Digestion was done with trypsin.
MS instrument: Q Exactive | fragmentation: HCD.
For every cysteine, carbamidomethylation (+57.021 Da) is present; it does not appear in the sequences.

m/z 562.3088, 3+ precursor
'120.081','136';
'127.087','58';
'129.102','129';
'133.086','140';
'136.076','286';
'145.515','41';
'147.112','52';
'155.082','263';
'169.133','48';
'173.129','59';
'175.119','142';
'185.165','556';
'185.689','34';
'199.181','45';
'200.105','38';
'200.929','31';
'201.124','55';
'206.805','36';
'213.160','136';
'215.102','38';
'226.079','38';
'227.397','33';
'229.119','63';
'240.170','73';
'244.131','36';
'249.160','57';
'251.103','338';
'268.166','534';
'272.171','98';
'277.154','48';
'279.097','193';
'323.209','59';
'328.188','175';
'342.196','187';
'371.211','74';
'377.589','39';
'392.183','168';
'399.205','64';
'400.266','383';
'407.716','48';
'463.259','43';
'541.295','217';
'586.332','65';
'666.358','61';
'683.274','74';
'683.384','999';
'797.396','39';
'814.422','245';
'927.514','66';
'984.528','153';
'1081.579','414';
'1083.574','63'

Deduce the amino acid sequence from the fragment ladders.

The neutral mass is 1683.905 Da for the 3+ precursor at m/z 562.3088.

The y ions, taken from the C-terminus, build up from water plus a proton (19.018):
y1 175.119: +156.101 = R
y2 272.171: +97.052 = P
y3 400.266: +128.095 = K
y ion 586.332: +186.066 = tentatively W, or A + D, or E + G, order unknown
y ion 683.384: +97.052 = P
y ion 814.422: +131.038 = M
y ion 927.514: +113.092 = L/I
y ion 984.528: +57.014 = G
y ion 1081.579: +97.051 = P
Gap from the last y ion to MH+: 603.33 = a gap (residues unknown)

With a proton (1.007) as the starting point, the b ladder from the N-terminus reads:
b2 213.160: +212.153 = tentatively L/I + V, order unknown
b3 328.188: +115.028 = D

b 328.188 plus y 1081.579 differs from the neutral mass plus two protons by 276.15 = tentatively L/I + Y, order unknown

Partial sequence: <gap 212.153>D<gap 276.15>PGLMP<gap 186.066>KPR. L = Leu or Ile.

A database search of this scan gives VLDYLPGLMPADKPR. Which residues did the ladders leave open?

VL accounts for the 212.153 gap (calc. 212.152).
YL accounts for the 276.15 gap (calc. 276.147).
AD accounts for the 186.066 gap (calc. 186.064).
Total: 1683.902 Da calculated, 1683.905 Da from the precursor.

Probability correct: 99%
Identified fragments:
127.087,internal PG-CO
136.076,Imm-Y
155.082,internal PG
175.119,y1
185.165,a2
201.124,internal LD-CO
213.160,b2
229.119,internal LD
244.131,internal DK
249.160,internal YL-CO
251.103,internal DY-CO
268.166,internal LPG
272.171,y2
277.154,internal YL
279.097,internal DY
328.188,b3
342.196,y6^2
392.183,internal LDY
399.205,y7-NH3^2
400.266,y3
407.716,y7^2
541.295,y10^2
586.332,y5
666.358,y6-NH3
683.384,y6
797.396,y7-NH3
814.422,y7
927.514,y8
984.528,y9
1081.579,y10